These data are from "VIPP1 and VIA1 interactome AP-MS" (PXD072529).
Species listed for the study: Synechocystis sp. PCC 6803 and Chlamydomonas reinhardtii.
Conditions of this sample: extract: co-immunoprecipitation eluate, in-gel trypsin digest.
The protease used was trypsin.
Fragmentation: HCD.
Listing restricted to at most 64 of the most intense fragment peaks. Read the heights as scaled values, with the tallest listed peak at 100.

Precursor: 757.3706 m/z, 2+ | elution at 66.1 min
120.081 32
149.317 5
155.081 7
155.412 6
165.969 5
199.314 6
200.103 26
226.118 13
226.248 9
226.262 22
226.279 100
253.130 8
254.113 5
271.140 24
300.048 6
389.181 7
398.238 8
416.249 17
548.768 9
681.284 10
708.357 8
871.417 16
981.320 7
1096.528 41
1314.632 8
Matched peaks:
ion	m/z
y4	416.249
y6	708.357
y7	871.417
y9	1096.528
y9²⁺	548.768
y11	1314.632
b2	200.103
b3	271.140
y4-H2O	398.238
b3-H2O	253.130
b3-NH3	254.113
internal PQ	226.118
internal PQY	389.181
internal PQYEY	681.284
F immonium	120.081
Leading candidate: QAAFPQYEYPTAK, high, 99%
Modified residues: none
Chemical formula: C71H100N16O21
Theoretical neutral mass: 1512.7249 Da
Precursor error: +1.2 ppm
Cleavages seen: 6 of 12
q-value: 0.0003
Precursor neutral mass: 1512.727 Da
Residues whose order the peaks leave open: Q1-A2, P5-Q6, E8-Y9, P10-K13